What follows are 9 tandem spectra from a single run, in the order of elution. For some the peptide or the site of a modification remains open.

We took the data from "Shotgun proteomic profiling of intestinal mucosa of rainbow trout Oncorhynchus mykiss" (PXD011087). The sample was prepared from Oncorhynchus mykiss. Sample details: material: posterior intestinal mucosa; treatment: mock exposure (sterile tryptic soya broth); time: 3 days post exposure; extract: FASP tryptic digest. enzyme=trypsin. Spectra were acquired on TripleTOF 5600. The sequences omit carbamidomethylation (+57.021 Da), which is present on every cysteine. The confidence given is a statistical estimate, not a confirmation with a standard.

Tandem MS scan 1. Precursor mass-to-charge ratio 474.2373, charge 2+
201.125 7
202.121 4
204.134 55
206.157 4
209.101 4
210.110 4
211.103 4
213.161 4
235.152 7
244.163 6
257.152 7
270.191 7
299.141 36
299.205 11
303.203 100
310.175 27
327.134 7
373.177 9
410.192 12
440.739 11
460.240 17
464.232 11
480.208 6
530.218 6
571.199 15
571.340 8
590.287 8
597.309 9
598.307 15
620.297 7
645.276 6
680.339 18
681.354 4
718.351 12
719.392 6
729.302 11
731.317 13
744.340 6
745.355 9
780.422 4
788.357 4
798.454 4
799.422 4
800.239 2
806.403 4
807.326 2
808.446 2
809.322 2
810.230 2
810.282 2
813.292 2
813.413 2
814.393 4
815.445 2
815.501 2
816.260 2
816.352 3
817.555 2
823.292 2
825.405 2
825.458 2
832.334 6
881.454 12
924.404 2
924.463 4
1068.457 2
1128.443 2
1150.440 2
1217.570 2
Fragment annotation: no ion series assigned
Match: unknown

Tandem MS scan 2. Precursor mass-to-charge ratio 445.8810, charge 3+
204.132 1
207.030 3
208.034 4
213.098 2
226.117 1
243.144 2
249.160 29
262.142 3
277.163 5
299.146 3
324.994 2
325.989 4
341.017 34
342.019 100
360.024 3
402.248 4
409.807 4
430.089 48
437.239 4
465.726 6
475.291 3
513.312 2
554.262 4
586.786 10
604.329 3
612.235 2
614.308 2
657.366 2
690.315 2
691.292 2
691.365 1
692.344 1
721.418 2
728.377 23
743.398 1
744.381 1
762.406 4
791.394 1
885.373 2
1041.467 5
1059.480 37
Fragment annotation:
m/z 728.377: y6
m/z 465.726: y8++ +SD
m/z 1059.480: y9 +E
m/z 586.786: y10++ +I
m/z 614.308: y5-NH3
m/z 1041.467: y9-H2O
m/z 249.160: a2
Match: YIESDPANRDR
How sure: 0.80

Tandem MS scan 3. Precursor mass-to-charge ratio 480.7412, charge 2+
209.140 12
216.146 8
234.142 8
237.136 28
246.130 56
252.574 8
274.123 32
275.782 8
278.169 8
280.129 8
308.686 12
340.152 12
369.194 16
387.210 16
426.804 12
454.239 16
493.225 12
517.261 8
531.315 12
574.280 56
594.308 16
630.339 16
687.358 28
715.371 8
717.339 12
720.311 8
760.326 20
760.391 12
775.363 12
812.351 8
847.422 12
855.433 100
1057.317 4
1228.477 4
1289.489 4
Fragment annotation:
m/z 234.142: y2 +SK
m/z 574.280: y5 +PNE
m/z 687.358: y6 +I
m/z 274.123: b2 +CL
m/z 387.210: b3 +I
m/z 369.194: b3-H2O
m/z 246.130: a2
Match: CLIPNESK
How sure: 0.20
Alternative assignments: CIIPNESK - 0.10
The I/L forms fit the peaks equally well.

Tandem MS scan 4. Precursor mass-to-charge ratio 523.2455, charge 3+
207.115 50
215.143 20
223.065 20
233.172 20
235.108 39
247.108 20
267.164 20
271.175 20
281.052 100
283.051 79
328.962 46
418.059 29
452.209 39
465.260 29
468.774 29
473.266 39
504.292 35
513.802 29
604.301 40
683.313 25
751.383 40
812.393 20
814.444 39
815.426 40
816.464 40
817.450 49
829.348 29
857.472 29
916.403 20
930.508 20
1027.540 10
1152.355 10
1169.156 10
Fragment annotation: no ion series assigned
Match: unidentified

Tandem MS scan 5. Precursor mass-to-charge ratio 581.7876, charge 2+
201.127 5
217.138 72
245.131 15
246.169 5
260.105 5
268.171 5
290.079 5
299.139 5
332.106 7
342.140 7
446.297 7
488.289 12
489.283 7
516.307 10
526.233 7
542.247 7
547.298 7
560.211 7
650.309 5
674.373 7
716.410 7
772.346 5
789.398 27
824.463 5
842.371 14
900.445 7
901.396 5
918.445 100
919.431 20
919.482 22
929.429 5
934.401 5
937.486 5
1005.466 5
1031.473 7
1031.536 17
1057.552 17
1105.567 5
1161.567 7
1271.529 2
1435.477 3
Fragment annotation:
m/z 446.297: y4
m/z 674.373: y6 +NN
m/z 789.398: y7 +D
m/z 918.445: y8 +E
m/z 1031.536: y9 +L
m/z 245.131: b2 +ML
m/z 900.445: y8-H2O
m/z 217.138: a2
Match: MLEDNNSIVK
How sure: 0.80

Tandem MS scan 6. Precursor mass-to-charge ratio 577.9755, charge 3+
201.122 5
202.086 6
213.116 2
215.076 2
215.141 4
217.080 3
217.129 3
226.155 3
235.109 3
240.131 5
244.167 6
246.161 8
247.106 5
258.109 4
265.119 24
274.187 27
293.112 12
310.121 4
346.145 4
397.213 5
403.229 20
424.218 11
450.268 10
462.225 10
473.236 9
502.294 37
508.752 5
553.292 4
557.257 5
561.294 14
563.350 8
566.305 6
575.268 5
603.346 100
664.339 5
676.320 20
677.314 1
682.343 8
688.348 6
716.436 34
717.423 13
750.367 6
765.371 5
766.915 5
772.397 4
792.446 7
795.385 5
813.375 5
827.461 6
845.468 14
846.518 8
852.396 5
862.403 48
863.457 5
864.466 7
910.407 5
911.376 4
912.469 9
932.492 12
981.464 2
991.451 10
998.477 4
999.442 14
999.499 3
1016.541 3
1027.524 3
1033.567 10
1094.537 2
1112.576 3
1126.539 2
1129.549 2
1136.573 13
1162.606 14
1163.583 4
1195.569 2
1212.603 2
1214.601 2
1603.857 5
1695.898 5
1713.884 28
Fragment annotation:
m/z 274.187: y2 +VR
m/z 403.229: y3 +E
m/z 502.294: y4 +V
m/z 603.346: y5 +T
m/z 716.436: y6 +L
m/z 845.468: y7 +E
m/z 932.492: y8 +S
m/z 1033.567: y9 +T
m/z 1162.606: y10 +E
m/z 766.915: y13++ +LEK
m/z 1603.857: y14 +A
m/z 508.752: b9++
m/z 827.461: y7-H2O
m/z 1016.541: y9-NH3
m/z 424.218: b4-H2O
m/z 553.292: b5-NH3
m/z 682.343: b6-NH3
m/z 998.477: b9-H2O
m/z 1212.603: b11-H2O
m/z 201.122: internal TV
m/z 215.141: internal LT
m/z 217.080: internal SE
Match: QALEKETSELTVEVR
How sure: 0.99
Mods: none

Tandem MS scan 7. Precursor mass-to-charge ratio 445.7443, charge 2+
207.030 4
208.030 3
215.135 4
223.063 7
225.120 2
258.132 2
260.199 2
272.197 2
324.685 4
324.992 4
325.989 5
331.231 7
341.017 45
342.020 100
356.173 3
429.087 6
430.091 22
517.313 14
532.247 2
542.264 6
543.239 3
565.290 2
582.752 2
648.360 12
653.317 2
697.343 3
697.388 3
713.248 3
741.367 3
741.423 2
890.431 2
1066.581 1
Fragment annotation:
m/z 260.199: y2 +LK
m/z 331.231: y3 +A
m/z 517.313: y4 +W
m/z 648.360: y5 +M
m/z 324.685: y5++
m/z 225.120: b2-H2O
m/z 356.173: b3-H2O
m/z 215.135: a2
Match: ELMWALK
How sure: 0.80

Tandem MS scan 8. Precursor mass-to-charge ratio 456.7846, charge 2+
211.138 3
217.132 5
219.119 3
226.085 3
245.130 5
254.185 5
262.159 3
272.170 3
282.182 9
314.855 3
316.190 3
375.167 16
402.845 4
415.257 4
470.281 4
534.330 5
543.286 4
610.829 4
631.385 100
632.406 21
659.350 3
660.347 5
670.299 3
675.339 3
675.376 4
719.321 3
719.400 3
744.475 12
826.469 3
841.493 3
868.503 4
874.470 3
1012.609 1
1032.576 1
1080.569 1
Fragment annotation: no ion series assigned
Match: not identified

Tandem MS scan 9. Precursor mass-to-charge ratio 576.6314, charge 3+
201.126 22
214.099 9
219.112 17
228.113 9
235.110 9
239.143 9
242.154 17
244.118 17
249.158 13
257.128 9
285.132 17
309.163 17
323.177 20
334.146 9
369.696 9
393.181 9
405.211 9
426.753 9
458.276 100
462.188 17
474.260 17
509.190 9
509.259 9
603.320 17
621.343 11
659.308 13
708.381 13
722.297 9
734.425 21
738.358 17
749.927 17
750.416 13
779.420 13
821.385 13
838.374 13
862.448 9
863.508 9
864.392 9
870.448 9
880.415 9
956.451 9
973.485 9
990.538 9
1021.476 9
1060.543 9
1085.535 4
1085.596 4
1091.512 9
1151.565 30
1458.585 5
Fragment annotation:
m/z 458.276: y4
m/z 621.343: y5 +Y
m/z 734.425: y6 +L
m/z 990.538: y8 +QQ
m/z 219.112: b2 +FA
m/z 334.146: b3 +D
m/z 738.358: b6 +QYI
m/z 603.320: y5-H2O
m/z 1085.596: y9-H2O
Match: FADQYIQQLYPSVR
How sure: 0.90
Mods: none